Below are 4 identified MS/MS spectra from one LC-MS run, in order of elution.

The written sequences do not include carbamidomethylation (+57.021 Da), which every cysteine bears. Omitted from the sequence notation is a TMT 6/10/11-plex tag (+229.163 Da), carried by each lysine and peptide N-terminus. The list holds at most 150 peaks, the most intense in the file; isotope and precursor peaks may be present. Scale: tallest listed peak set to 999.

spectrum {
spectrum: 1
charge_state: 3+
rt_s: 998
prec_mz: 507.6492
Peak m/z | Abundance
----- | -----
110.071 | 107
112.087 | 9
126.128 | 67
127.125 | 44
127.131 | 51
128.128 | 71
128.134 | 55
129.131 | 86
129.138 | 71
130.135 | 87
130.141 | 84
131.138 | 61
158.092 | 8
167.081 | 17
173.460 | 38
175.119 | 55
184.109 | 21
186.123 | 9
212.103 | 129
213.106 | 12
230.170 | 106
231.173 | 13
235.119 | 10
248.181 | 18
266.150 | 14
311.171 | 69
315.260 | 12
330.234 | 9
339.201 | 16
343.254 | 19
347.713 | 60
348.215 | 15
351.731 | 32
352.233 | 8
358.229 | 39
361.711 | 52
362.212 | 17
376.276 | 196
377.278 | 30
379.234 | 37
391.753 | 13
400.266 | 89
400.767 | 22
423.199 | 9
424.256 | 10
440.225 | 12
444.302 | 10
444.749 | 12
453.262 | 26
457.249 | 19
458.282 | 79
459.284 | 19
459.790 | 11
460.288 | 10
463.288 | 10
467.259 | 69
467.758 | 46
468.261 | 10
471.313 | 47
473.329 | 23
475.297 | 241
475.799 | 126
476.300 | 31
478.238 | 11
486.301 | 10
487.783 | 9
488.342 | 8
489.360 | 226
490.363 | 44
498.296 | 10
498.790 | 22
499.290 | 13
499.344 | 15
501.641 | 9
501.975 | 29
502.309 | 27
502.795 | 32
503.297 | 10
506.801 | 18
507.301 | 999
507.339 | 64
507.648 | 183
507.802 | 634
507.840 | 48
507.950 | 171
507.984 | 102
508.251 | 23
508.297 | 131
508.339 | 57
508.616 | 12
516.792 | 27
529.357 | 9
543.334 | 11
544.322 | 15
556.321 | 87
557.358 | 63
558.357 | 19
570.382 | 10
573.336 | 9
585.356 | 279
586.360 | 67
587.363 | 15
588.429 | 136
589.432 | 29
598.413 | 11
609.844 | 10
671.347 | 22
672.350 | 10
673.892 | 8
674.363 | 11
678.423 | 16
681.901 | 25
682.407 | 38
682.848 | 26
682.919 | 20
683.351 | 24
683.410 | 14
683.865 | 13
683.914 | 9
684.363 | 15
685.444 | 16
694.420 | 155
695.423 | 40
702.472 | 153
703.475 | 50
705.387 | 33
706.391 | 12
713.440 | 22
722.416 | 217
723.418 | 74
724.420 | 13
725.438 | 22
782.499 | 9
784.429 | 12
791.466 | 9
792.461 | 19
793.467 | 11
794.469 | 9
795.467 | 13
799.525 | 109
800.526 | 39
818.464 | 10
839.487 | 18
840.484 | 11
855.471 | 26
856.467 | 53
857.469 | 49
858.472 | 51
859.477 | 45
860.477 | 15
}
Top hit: QLNHPNVIK 0.99
Protein's organism: Homo sapiens
Assigned peaks: y1 (376.276) | y2 (489.360) | y3 (588.429) | y4 (702.472) | y5 (799.525) | y5++ (400.266) | b1 (358.229) | b2 (471.313) | b3 (585.356) | b4 (722.416) | b4++ (361.711) | b6++ (467.259) | b7++ (516.792) | b8++ (573.336) | y4-NH3 (685.444) | y5-NH3 (782.499) | y5-NH3++ (391.753) | b4-NH3 (705.387) | a1 (330.234) | a3 (557.358) | a4 (694.420) | p-H2O+++ (501.641) | p-NH3+++ (501.975) | p+++ (507.648) | PN-CO internal (184.109) | PN internal (212.103) | HP internal (235.119) | PNV internal (311.171) | PNVI internal (424.256) | imm. H (110.071) | whole tag (230.170) | reporter ion (126.128) | reporter ion (127.125) | reporter ion (127.131) | reporter ion (128.128) | reporter ion (128.134) | reporter ion (129.131) | reporter ion (129.138) | reporter ion (130.135) | reporter ion (130.141) | reporter ion (131.138) | PN internal M+1 (213.106) | whole tag M+1 (231.173) | b4++ M+1 (362.212) | y1 M+1 (377.278) | y5++ M+1 (400.767) | b6++ M+1 (467.758) | b6++ M+2 (468.261) | y2 M+1 (490.363) | p-NH3+++ M+1 (502.309) | a3 M+1 (558.357) | b3 M+1 (586.360) | b3 M+2 (587.363) | y3 M+1 (589.432) | a4 M+1 (695.423) | y4 M+1 (703.475) | b4-NH3 M+1 (706.391) | b4 M+1 (723.418) | b4 M+2 (724.420) | y5 M+1 (800.526)

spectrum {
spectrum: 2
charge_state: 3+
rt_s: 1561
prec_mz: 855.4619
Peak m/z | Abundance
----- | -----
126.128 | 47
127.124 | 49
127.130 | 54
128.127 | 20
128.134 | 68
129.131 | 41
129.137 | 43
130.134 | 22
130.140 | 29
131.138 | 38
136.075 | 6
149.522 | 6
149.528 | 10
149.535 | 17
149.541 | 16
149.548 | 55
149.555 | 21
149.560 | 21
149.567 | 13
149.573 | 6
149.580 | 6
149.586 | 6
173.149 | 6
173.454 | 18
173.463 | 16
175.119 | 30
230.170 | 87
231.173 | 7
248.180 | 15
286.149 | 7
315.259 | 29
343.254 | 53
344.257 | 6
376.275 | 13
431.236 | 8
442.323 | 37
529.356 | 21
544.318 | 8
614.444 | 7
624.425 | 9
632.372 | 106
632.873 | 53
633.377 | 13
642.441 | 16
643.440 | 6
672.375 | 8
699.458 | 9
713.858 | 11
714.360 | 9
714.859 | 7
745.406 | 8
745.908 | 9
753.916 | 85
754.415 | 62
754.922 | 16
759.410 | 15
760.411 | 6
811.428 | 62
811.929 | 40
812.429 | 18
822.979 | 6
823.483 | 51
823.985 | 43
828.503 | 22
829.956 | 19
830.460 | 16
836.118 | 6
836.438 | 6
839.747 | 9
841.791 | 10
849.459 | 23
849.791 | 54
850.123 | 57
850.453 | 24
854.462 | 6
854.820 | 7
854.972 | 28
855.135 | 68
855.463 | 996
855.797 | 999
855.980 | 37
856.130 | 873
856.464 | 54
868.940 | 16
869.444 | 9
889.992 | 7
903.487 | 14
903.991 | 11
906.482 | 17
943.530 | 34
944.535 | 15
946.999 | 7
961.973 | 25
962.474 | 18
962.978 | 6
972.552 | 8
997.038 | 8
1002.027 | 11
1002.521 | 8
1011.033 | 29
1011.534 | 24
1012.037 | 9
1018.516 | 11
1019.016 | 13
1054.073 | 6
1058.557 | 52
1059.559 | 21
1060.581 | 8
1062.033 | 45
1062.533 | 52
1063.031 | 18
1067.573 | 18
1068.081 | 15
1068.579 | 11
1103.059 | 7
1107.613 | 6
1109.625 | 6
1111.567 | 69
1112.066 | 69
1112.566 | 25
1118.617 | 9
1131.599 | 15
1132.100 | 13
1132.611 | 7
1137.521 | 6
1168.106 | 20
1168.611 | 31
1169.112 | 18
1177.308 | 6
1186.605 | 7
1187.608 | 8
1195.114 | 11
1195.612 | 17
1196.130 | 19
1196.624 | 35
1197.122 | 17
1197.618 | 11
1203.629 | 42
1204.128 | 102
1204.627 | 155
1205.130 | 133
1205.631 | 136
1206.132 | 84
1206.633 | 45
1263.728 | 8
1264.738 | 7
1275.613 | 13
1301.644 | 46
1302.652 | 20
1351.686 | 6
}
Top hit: IVSLGEDDQDKFSQLQQR 0.99
Protein's organism: Homo sapiens
Assigned peaks: y1 (175.119) | y3 (431.236) | y4 (544.318) | y5 (672.375) | y6 (759.410) | y7 (906.482) | y8 (1263.728) | y8++ (632.372) | y10++ (753.916) | y11++ (811.428) | y12++ (868.940) | y14++ (961.973) | y15++ (1018.516) | y16++ (1062.033) | y17++ (1111.567) | b1 (343.254) | b2 (442.323) | b3 (529.356) | b4 (642.441) | b5 (699.458) | b6 (828.503) | b7 (943.530) | b8 (1058.557) | b9 (1186.605) | b10 (1301.644) | b11++ (829.956) | b12++ (903.487) | b13++ (946.999) | b14++ (1011.033) | b15++ (1067.573) | b16++ (1131.599) | y2-NH3 (286.149) | y10-NH3++ (745.406) | y17-NH3++ (1103.059) | b4-H2O (624.425) | b9-H2O (1168.611) | b14-H2O++ (1002.027) | a1 (315.259) | a4 (614.444) | p-H2O+++ (849.459) | p-NH3+++ (849.791) | p+++ (855.463) | whole tag (230.170) | reporter ion (126.128) | reporter ion (127.124) | reporter ion (127.130) | reporter ion (128.127) | reporter ion (128.134) | reporter ion (129.131) | reporter ion (129.137) | reporter ion (130.134) | reporter ion (130.140) | reporter ion (131.138) | whole tag M+1 (231.173) | b1 M+1 (344.257) | y8++ M+1 (632.873) | y8++ M+2 (633.377) | b4 M+1 (643.440) | y10-NH3++ M+1 (745.908) | y10++ M+1 (754.415) | y10++ M+2 (754.922) | y6 M+1 (760.411) | y11++ M+1 (811.929) | y11++ M+2 (812.429) | b11++ M+1 (830.460) | p-NH3+++ M+1 (850.123) | p-NH3+++ M+2 (850.453) | p+++ M+1 (855.797) | p+++ M+2 (856.130) | p+++ M+3 (856.464) | y12++ M+1 (869.444) | b12++ M+1 (903.991) | b7 M+1 (944.535) | y14++ M+1 (962.474) | y14++ M+2 (962.978) | b14-H2O++ M+1 (1002.521) | b14++ M+1 (1011.534) | b14++ M+2 (1012.037) | y15++ M+1 (1019.016) | b8 M+1 (1059.559) | y16++ M+1 (1062.533) | y16++ M+2 (1063.031) | b15++ M+1 (1068.081) | b15++ M+2 (1068.579) | y17++ M+1 (1112.066) | y17++ M+2 (1112.566) | b16++ M+1 (1132.100) | b16++ M+2 (1132.611) | b9 M+1 (1187.608) | y8 M+1 (1264.738) | b10 M+1 (1302.652)

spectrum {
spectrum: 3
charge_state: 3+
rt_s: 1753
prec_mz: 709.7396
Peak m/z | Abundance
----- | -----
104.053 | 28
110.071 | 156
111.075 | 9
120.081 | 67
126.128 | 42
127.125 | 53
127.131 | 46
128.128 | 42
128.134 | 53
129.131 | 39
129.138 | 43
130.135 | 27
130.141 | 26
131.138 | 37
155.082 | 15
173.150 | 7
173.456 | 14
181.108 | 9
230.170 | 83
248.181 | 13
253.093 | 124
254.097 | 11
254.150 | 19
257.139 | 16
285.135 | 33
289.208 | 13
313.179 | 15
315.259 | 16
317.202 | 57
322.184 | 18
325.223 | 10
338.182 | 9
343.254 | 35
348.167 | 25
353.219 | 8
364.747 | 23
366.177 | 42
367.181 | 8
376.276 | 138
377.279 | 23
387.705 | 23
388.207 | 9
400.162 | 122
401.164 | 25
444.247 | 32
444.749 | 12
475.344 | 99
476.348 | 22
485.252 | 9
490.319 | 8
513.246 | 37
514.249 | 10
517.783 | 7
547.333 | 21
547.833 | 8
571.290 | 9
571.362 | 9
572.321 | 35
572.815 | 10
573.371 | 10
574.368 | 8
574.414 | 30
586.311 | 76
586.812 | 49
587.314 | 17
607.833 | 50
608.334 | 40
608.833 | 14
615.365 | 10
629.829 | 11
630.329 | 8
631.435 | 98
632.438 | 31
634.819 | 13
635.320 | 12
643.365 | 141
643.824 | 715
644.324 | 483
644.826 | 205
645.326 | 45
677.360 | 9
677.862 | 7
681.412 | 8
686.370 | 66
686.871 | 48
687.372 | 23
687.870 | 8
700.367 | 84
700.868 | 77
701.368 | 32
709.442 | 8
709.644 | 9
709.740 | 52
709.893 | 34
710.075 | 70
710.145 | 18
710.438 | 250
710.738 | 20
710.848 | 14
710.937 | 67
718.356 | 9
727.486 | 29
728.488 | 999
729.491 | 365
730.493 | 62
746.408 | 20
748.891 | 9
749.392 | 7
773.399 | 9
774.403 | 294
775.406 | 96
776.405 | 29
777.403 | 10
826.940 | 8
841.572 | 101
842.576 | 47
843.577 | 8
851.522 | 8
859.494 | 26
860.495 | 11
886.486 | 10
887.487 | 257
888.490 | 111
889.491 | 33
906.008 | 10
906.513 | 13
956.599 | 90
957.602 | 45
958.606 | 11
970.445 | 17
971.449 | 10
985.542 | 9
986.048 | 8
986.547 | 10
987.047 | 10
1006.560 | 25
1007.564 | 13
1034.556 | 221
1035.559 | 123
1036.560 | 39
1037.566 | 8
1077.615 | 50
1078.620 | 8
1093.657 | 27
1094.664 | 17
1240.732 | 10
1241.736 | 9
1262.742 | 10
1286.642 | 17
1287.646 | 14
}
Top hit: SPGTAMIFHDIPGVVK 0.99
Protein's organism: Homo sapiens
Assigned peaks: y1 (376.276) | y2 (475.344) | y3 (574.414) | y4 (631.435) | y5 (728.488) | y5++ (364.747) | y6 (841.572) | y7 (956.599) | y8 (1093.657) | y8++ (547.333) | y9 (1240.732) | y15++ (906.008) | b1 (317.202) | b4 (572.321) | b5 (643.365) | b6 (774.403) | b7 (887.487) | b8 (1034.556) | b9++ (586.311) | b10 (1286.642) | b10++ (643.824) | b11++ (700.367) | b12++ (748.891) | b14++ (826.940) | b10-H2O++ (634.819) | a1 (289.208) | a5 (615.365) | a6 (746.408) | a7 (859.494) | a8 (1006.560) | p+++ (709.740) | PG internal (155.082) | HD internal (253.093) | PGV internal (254.150) | FH-CO internal (257.139) | FH internal (285.135) | PGVV internal (353.219) | HDI internal (366.177) | FHD internal (400.162) | IFHD internal (513.246) | PGTAMI internal (571.290) | imm. M (104.053) | imm. H (110.071) | imm. F (120.081) | whole tag (230.170) | reporter ion (126.128) | reporter ion (127.125) | reporter ion (127.131) | reporter ion (128.128) | reporter ion (128.134) | reporter ion (129.131) | reporter ion (129.138) | reporter ion (130.135) | reporter ion (130.141) | reporter ion (131.138) | imm. H M+1 (111.075) | HD internal M+1 (254.097) | HDI internal M+1 (367.181) | y1 M+1 (377.279) | FHD internal M+1 (401.164) | y2 M+1 (476.348) | IFHD internal M+1 (514.249) | y8++ M+1 (547.833) | b9++ M+1 (586.812) | b9++ M+2 (587.314) | y4 M+1 (632.438) | b10-H2O++ M+1 (635.320) | b10++ M+1 (644.324) | b10++ M+2 (644.826) | b10++ M+3 (645.326) | b11++ M+1 (700.868) | b11++ M+2 (701.368) | p+++ M+1 (710.075) | y5 M+1 (729.491) | y5 M+2 (730.493) | b12++ M+1 (749.392) | b6 M+1 (775.406) | b6 M+2 (776.405) | b6 M+3 (777.403) | y6 M+1 (842.576) | y6 M+2 (843.577) | a7 M+1 (860.495) | b7 M+1 (888.490) | b7 M+2 (889.491) | y15++ M+1 (906.513) | y7 M+1 (957.602) | y7 M+2 (958.606) | a8 M+1 (1007.564) | b8 M+1 (1035.559) | b8 M+2 (1036.560) | b8 M+3 (1037.566) | y8 M+1 (1094.664) | y9 M+1 (1241.736) | b10 M+1 (1287.646)

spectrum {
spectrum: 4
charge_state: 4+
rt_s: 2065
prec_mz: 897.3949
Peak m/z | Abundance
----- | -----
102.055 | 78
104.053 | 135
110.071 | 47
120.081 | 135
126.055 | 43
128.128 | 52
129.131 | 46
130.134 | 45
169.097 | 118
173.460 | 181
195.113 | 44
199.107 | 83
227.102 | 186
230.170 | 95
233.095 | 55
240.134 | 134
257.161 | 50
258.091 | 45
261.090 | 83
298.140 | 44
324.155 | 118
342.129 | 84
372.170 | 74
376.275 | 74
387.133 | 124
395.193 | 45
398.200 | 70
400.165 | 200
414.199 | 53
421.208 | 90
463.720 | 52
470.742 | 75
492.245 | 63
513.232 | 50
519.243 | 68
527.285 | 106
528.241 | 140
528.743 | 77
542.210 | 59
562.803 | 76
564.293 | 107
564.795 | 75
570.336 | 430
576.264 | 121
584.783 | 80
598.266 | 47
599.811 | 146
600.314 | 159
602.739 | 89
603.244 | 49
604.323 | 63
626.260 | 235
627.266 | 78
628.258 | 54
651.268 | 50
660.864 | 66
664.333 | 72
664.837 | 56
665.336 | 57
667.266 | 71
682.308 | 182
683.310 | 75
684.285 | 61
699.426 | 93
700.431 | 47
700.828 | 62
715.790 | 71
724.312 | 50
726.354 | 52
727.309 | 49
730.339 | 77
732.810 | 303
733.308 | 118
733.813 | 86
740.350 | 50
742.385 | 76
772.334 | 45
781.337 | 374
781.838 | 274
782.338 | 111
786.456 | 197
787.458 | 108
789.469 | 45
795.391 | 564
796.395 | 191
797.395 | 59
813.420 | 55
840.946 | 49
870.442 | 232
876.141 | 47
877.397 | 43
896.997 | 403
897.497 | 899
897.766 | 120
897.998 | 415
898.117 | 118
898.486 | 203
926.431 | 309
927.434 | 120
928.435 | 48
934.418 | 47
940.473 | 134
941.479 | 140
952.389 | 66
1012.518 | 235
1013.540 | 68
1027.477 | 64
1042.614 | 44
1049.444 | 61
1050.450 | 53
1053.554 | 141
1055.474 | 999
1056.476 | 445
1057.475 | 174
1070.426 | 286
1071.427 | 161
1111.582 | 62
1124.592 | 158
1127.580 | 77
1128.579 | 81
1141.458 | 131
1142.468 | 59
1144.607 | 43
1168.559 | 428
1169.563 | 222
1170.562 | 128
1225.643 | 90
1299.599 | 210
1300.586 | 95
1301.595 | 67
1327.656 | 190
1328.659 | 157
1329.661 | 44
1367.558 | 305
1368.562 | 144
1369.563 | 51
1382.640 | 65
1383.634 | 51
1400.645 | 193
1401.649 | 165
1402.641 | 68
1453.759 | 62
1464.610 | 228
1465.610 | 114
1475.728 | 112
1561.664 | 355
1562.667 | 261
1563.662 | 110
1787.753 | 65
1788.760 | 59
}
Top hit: CEYLMELMTPAACPEPPPEAPTEDDHDEL 0.99
Protein's organism: Homo sapiens
Assigned peaks: y4 (513.232) | y5 (628.258) | y9 (1070.426) | y10 (1141.458) | y12 (1367.558) | y12++ (684.285) | y13 (1464.610) | y13++ (732.810) | y14 (1561.664) | y14++ (781.337) | y16 (1787.753) | b2 (519.243) | b3 (682.308) | b4 (795.391) | b5 (926.431) | b6 (1055.474) | b7 (1168.559) | b8 (1299.599) | b9 (1400.645) | y14-H2O++ (772.334) | b9-H2O (1382.640) | a6 (1027.477) | PA internal (169.097) | PP internal (195.113) | TP internal (199.107) | PE internal (227.102) | MT internal (233.095) | PAA internal (240.134) | CP internal (258.091) | ME internal (261.090) | PEA internal (298.140) | PEP internal (324.155) | CPE internal (387.133) | PPEA internal (395.193) | PAAC internal (400.165) | PEPP internal (421.208) | PPPEA internal (492.245) | PAACPE internal (626.260) | imm. E (102.055) | imm. M (104.053) | imm. H (110.071) | whole tag (230.170) | reporter ion (128.128) | reporter ion (129.131) | reporter ion (130.134) | PAACPE internal M+1 (627.266) | b3 M+1 (683.310) | y13++ M+1 (733.308) | y13++ M+2 (733.813) | y14++ M+1 (781.838) | y14++ M+2 (782.338) | b4 M+1 (796.395) | b4 M+2 (797.395) | b5 M+1 (927.434) | b5 M+2 (928.435) | b6 M+1 (1056.476) | b6 M+2 (1057.475) | y9 M+1 (1071.427) | y10 M+1 (1142.468) | b7 M+1 (1169.563) | b7 M+2 (1170.562) | y12 M+1 (1368.562) | y12 M+2 (1369.563) | b9-H2O M+1 (1383.634) | b9 M+1 (1401.649) | b9 M+2 (1402.641) | y13 M+1 (1465.610) | y14 M+1 (1562.667) | y14 M+2 (1563.662) | y16 M+1 (1788.760)

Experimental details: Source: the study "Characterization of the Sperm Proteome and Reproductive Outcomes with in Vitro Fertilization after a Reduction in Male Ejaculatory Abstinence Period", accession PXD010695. Source organism: Homo sapiens. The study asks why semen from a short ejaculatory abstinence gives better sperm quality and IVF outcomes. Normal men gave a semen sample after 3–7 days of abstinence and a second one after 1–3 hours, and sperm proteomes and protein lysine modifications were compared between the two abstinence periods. Recorded for this sample: material: sperm from semen; clinical group: normal. Digestion: trypsin. The instrument was Orbitrap Fusion, and the fragmentation method was HCD.